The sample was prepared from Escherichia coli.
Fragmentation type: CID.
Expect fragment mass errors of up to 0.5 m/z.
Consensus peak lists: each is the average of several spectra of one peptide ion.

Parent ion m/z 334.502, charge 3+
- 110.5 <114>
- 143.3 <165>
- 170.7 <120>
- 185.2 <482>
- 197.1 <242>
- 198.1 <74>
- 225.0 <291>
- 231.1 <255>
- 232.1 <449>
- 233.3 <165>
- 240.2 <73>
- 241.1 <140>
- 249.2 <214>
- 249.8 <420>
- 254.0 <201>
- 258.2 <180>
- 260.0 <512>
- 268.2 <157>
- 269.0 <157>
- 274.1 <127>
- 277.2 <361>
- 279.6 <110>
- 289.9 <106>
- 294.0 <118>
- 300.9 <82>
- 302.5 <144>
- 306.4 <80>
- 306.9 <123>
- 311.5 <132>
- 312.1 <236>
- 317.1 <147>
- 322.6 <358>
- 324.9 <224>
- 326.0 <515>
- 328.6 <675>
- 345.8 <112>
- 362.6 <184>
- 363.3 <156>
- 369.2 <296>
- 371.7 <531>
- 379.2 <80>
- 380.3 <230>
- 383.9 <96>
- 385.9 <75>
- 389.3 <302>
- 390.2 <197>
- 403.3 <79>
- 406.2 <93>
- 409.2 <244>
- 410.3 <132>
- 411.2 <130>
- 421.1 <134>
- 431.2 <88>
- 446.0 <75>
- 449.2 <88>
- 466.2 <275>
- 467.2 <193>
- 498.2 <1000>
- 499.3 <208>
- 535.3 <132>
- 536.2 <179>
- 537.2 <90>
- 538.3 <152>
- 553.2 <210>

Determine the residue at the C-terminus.
Arginine, i.e. R.

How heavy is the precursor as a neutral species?
Subtract 1.00728 from the m/z and multiply the result by 3: 1000.484 Da.

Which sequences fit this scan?
Q(pyro)LSHSPHGR
How sure: confident

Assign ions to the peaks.
* 232.1 = y2
* 369.2 = y3
* 466.2 = y4
* 553.2 = y5
* 277.2 = y5²⁺
* 345.8 = y6²⁺
* 389.3 = y7²⁺
* 446.0 = y8²⁺
* 312.1 = b3
* 449.2 = b4
* 536.2 = b5
* 317.1 = b6²⁺
* 385.9 = b7²⁺
* 197.1 = a2
* 185.2 = y5³⁺ or y3²⁺
* 328.6 = precursor-H2O³⁺

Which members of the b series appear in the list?
b3, b4, b5, b6 and b7.

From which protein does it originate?
UPF0053 inner membrane protein YfjD (yfjD, P37908), residues 229 to 237.